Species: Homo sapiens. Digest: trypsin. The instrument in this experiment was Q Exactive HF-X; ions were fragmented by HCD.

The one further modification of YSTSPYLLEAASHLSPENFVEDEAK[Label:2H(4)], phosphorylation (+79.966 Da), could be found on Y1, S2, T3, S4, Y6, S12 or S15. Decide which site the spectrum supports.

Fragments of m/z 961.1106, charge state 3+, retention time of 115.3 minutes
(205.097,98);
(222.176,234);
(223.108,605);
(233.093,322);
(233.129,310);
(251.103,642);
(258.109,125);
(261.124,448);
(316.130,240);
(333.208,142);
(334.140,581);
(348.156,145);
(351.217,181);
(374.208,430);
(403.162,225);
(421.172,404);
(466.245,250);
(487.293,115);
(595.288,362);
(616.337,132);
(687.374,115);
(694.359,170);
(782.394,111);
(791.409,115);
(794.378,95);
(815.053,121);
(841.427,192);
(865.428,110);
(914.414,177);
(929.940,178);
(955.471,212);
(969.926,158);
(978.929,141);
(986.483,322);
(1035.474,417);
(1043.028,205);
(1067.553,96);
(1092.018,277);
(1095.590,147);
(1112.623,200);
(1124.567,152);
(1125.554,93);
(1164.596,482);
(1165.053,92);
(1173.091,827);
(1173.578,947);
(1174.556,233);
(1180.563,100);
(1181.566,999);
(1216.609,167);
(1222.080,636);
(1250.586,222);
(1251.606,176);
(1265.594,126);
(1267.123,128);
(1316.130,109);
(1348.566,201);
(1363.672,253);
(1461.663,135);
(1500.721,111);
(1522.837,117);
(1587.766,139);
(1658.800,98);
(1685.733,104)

Site = S15; peptide = YSTSPYLLEAASHLS[Phospho]PENFVEDEAK[Label:2H(4)]. The site that agrees with y11 at 1348.566 and y12 at 1461.663 is S15 and not S12. With the modification on S15 there is a fit to y18++ at 1035.474, y19++ at 1092.018 and y11 at 1348.566; with it on Y6 there is not. Placement on S15 fits y18++ at 1035.474, y19++ at 1092.018 and y21++ at 1222.080; placement on S4 does not.

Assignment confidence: almost certain
Explained peaks: 222.176 = y2, 223.108 = a2, 233.093 = b2-H2O, 233.129 = internal PY-CO, 251.103 = b2, 261.124 = internal PY, 333.208 = y3-H2O, 334.140 = b3-H2O, 348.156 = internal SPY, 351.217 = y3, 374.208 = internal PYL, 421.172 = b4-H2O, 466.245 = y4, 487.293 = internal PYLL, 595.288 = y5, 616.337 = internal PYLLE, 687.374 = internal PYLLEA, 694.359 = y6, 794.378 = b7-H2O, 841.427 = y7, 865.428 = y16-H3PO4++, 914.414 = y16++, 929.940 = y17-H3PO4++, 955.471 = y8, 969.926 = y17-H2O++, 978.929 = y17++, 986.483 = y18-H3PO4++, 1035.474 = y18++, 1043.028 = y19-H3PO4++, 1092.018 = y19++, 1124.567 = y20-H3PO4++, 1125.554 = b10, 1173.091 = y21-H3PO4++, 1181.566 = y10, 1216.609 = y22-H3PO4++, 1222.080 = y21++, 1250.586 = y11-H3PO4, 1265.594 = y22++, 1267.123 = y23-H3PO4++, 1316.130 = y23++, 1348.566 = y11, 1363.672 = y12-H3PO4, 1461.663 = y12, 1500.721 = y13-H3PO4, 1587.766 = y14-H3PO4, 1658.800 = y15-H3PO4, 1685.733 = y14